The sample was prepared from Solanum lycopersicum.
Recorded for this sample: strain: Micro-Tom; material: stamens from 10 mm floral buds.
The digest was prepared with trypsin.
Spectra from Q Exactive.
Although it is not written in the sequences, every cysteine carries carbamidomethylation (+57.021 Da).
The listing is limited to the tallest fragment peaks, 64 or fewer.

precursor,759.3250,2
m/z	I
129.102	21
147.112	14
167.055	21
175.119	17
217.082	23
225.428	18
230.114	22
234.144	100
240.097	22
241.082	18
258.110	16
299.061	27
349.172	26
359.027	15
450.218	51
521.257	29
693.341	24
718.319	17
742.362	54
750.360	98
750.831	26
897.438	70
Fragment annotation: y1-H2O (129.10); y1 (147.11); int(ES) (217.08); a2 (230.11); y2 (234.14); b2-H2O (240.10); b2-NH3 (241.08); b2 (258.11); y3 (349.17); y4 (450.22); y5 (521.26); y7 (693.34); y8 (750.36); y9 (897.44)
Matches:
1) QESEM(+15.99)FGTAATDSK (confidence 99%)
Elemental formula: C61H96N16O27S | Calculated mass: 1516.6352 Da | Share of listed intensity explained: 73% | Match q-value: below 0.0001 | Measured neutral mass: 1516.635 Da | Residues the ladder does not order: Q1-E2, S3-M5, T8-A9